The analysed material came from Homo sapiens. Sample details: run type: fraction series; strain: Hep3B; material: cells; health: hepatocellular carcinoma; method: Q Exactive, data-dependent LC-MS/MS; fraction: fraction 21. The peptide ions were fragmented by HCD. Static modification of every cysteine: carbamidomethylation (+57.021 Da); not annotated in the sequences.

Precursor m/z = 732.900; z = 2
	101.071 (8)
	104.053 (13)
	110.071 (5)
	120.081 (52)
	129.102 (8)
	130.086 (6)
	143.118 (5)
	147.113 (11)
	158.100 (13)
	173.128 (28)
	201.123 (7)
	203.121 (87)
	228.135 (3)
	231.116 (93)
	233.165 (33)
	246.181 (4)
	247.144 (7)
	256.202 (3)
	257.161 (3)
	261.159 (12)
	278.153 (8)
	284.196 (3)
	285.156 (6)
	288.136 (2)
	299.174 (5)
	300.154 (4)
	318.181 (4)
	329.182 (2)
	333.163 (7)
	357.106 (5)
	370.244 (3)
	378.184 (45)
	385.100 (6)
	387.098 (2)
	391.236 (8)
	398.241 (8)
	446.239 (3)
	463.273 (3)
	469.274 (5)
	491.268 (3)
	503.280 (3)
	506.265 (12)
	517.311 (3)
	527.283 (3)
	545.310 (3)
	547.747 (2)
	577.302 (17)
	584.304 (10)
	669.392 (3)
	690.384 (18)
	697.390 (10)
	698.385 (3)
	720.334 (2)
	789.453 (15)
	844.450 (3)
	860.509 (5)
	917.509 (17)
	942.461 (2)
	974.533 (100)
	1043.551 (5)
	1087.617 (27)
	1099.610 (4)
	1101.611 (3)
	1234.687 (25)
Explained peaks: {"147.113": "y1", "278.153": "y2", "391.236": "y3", "506.265": "y4", "577.302": "y5", "690.384": "y6", "789.453": "y7", "917.509": "y9", "974.533": "y10", "1087.617": "y11", "1234.687": "y12", "231.116": "b2", "378.184": "b3", "491.268": "b4", "129.102": "y1-H2O", "130.086": "y1-NH3", "203.121": "a2", "463.273": "a4", "228.135": "internal LGG", "233.165": "internal FL-CO", "247.144": "internal VF", "261.159": "internal FL", "284.196": "internal AVL", "285.156": "internal GGAV", "300.154": "internal LAD", "318.181": "internal FLG", "104.053": "immonium M", "120.081": "immonium F"}
Interpretation: MVFLGGAVLADIMK
ID confidence: very strong
Elemental formula: C67H113N15O17S2 | Theoretical neutral mass: 1463.7880 Da | Matched intensity: 77% | Bonds covered: 11 of 13 | Protein: Actin-related protein 2 (ACTR2, P61160) | Residues: 353-366 | Neutral mass: 1463.785 Da